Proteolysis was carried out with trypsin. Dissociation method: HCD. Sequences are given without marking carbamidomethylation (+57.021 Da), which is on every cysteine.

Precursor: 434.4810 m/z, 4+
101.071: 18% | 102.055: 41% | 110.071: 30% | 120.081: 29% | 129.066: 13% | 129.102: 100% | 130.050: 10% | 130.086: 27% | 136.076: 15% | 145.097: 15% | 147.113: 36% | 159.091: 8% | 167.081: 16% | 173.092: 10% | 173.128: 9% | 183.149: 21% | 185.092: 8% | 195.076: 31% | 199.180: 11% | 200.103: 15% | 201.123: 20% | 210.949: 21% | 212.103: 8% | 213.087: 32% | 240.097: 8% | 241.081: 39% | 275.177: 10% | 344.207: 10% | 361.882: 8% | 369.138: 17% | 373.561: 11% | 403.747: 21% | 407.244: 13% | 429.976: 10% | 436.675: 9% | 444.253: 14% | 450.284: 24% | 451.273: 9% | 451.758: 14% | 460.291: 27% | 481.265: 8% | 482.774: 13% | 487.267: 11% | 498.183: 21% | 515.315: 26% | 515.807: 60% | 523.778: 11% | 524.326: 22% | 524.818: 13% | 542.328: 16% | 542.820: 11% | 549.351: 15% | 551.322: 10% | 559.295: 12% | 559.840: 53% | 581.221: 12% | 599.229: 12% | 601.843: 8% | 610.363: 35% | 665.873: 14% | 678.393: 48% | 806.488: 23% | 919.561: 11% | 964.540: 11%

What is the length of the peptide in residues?
Its length is 14 residues.

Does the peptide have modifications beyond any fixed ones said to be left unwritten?
No, there is none to report.

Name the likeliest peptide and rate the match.
QEEETAQLKEVFRK - near certain, 99%

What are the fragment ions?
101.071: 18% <a(1)+> | 102.055: 41% <immonium E> | 110.071: 30% <?> | 120.081: 29% <immonium F> | 129.066: 13% <?> | 129.102: 100% <y(1)-H2O+> | 130.050: 10% <?> | 130.086: 27% <y(1)-NH3+> | 136.076: 15% <?> | 145.097: 15% <int TA-CO> | 147.113: 36% <y(1)+> | 159.091: 8% <?> | 167.081: 16% <?> | 173.092: 10% <int TA> | 173.128: 9% <?> | 183.149: 21% <?> | 185.092: 8% <?> | 195.076: 31% <?> | 199.180: 11% <?> | 200.103: 15% <int AQ> | 201.123: 20% <?> | 210.949: 21% <?> | 212.103: 8% <?> | 213.087: 32% <?> | 240.097: 8% <b(2)-H2O+> | 241.081: 39% <b(2)-NH3+> | 275.177: 10% <y(4)++> | 344.207: 10% <?> | 361.882: 8% <?> | 369.138: 17% <b(3)-H2O+> | 373.561: 11% <y(9)+++> | 403.747: 21% <y(6)++> | 407.244: 13% <y(10)+++> | 429.976: 10% <p-H2O++++> | 436.675: 9% <?> | 444.253: 14% <?> | 450.284: 24% <y(3)+> | 451.273: 9% <?> | 451.758: 14% <?> | 460.291: 27% <y(7)++> | 481.265: 8% <?> | 482.774: 13% <?> | 487.267: 11% <?> | 498.183: 21% <b(4)-H2O+> | 515.315: 26% <y(8)-H2O++> | 515.807: 60% <y(8)-NH3++> | 523.778: 11% <?> | 524.326: 22% <y(8)++> | 524.818: 13% <?> | 542.328: 16% <?> | 542.820: 11% <?> | 549.351: 15% <y(4)+> | 551.322: 10% <y(9)-NH3++> | 559.295: 12% <?> | 559.840: 53% <y(9)++> | 581.221: 12% <?> | 599.229: 12% <b(5)-H2O+> | 601.843: 8% <y(10)-NH3++> | 610.363: 35% <y(10)++> | 665.873: 14% <y(11)-H2O++> | 678.393: 48% <y(5)+> | 806.488: 23% <y(6)+> | 919.561: 11% <y(7)+> | 964.540: 11% <?>

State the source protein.
Rab GTPase-activating protein 1-like, isoform 10 (RABGAP1L, B7ZAP0), residues 79 to 92.

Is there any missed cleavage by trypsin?
Missed cleavage count: 2; located after K9 and R13.

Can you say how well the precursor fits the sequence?
The theoretical value, m/z 434.4810, yields a relative error of 0.0 ppm.

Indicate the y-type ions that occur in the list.
y1, y3, y4, y5, y6, y7, y8, y9 and y10.